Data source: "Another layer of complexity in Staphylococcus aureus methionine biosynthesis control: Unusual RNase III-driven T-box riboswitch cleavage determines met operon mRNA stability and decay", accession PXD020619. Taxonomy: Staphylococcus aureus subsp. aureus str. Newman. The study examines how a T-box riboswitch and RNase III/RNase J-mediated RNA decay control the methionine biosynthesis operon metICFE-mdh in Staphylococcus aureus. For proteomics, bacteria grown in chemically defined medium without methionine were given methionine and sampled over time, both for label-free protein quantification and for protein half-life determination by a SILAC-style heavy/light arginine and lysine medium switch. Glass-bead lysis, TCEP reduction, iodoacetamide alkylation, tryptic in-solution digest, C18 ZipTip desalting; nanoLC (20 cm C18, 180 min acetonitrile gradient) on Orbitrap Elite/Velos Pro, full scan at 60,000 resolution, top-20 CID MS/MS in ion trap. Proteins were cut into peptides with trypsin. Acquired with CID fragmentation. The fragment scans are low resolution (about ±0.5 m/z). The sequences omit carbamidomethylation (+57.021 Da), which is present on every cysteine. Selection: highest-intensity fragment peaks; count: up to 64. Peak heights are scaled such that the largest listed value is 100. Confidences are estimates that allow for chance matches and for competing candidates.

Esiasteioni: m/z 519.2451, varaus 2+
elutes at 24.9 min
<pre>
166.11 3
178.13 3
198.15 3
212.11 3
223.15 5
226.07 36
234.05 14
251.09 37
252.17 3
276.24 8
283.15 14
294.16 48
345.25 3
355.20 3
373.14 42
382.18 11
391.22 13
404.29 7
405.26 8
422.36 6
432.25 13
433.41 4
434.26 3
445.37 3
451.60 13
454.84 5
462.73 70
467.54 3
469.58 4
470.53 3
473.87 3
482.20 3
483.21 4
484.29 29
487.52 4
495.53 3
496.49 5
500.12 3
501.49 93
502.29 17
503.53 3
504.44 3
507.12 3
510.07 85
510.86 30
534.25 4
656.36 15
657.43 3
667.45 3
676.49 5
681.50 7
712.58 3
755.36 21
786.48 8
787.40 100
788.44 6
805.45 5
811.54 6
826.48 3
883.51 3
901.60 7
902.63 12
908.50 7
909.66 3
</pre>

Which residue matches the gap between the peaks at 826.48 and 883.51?
Measured gap 57.03 versus residue mass 57.02: a match to glycine (G).

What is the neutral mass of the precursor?
Multiplying (m/z − 1.00728) by 2 gives a neutral mass of 1036.476 Da.

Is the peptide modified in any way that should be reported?
Yes, namely a heavy SILAC label on K9.

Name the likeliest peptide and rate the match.
LHMEEDAGK[Label:13C(6)15N(2)] (prob. 99%)

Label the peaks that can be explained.
  212.11 y2
  283.15 y3
  656.36 y6
  787.40 y7
  462.73 y8++
  251.09 b2
  382.18 b3
  755.36 b6
  826.48 b7
  883.51 b8
  223.15 a2
  510.07 prec-H2O++
  657.43 y6 isotope
  788.44 y7 isotope

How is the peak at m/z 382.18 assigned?
mz=382.18; ion=b3; description=the first 3 residues (LHM), charge 1+

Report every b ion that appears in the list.
b2, b3, b6, b7 and b8.

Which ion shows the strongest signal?
The peak at m/z 787.40 belongs to y7, i.e. the last 7 residues (MEEDAGK), charge 1+.

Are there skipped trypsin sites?
Count: 0.